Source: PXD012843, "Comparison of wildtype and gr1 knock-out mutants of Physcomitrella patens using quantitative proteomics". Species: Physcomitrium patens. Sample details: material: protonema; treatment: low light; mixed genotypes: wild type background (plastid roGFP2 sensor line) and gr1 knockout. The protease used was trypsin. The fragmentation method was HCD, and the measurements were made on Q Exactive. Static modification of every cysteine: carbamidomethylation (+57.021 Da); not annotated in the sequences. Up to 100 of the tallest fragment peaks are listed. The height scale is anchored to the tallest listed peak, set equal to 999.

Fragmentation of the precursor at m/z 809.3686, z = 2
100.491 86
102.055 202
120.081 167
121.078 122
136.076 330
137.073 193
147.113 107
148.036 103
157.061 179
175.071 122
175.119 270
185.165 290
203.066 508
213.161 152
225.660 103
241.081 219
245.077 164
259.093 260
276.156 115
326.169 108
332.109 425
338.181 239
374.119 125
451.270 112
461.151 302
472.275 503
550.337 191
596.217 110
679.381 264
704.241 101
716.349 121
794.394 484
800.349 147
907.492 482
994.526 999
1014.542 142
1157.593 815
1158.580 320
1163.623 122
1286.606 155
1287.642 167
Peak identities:
- 994.526: y8
- 1157.593: y9
- 203.066: b2
- 794.394: y6
- 907.492: y7
- 332.109: b3
- 136.076: Y immonium
- 461.151: b4
- 185.165: int. VI-28
- 175.119: y1
- 679.381: y5
- 259.093: int. EE
- 338.181: y2
- 241.081: int. EE-18
- 102.055: E immonium
- 550.337: y4
- 245.077: int. DE
- 1286.606: y10
- 213.161: int. VI
- 800.349: p-18^2
- 374.119: int. DEE
- 175.071: a2
- 451.270: y3
Peptide: SDEEYSLDEVIYR [high]
PTMs: none; Formula: C70H104N16O28; Monoisotopic mass: 1616.7206 Da; Bond coverage: 11 of 12; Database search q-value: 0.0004; Organism: Physcomitrium patens; Observed mass: 1616.723 Da; Residues whose order the peaks leave open: S1-D2